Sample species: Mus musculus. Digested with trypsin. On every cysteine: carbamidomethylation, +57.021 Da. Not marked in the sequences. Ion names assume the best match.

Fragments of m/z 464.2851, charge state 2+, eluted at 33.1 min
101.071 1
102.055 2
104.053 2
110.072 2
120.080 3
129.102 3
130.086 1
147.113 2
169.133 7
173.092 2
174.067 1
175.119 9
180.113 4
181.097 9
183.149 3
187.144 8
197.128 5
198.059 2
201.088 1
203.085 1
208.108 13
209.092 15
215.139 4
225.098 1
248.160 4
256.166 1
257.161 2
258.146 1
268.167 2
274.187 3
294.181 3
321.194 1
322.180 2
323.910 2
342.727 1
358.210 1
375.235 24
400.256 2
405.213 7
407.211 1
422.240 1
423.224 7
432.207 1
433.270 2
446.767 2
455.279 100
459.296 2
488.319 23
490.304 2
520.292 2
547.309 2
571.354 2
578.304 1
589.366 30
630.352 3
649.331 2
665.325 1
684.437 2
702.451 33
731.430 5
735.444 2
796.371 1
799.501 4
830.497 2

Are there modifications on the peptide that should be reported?
No, none to report.

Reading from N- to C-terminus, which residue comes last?
Arginine [R].

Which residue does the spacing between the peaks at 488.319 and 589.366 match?
Observed difference: 101.047. Matching residue: threonine (T). Residue mass: 101.048.

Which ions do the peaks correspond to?
175.12  y(1)
274.19  y(2)
375.24  y(3)
488.32  y(4)
589.37  y(5)
702.45  y(6)
799.50  y(7)
400.26  y(7)++
257.16  y(2)-NH3
358.21  y(3)-NH3
571.35  y(5)-H2O
684.44  y(6)-H2O
342.73  y(6)-H2O++
208.11  b(2)-H2O
209.09  b(2)-NH3
321.19  b(3)-H2O
322.18  b(3)-NH3
422.24  b(4)-H2O
423.22  b(4)-NH3
735.44  b(7)-H2O
101.07  a(1)
455.28  p-H2O++
187.14  int. LT-CO
197.13  int. LT-H2O
215.14  int. LT

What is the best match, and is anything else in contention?
1. QPLTITVR 99%

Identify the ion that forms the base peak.
The peak at m/z 455.279 belongs to p-H2O++, i.e. the whole peptide after loss of water.

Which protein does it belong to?
Complement C3 (C3, P01027), residues 418 to 425.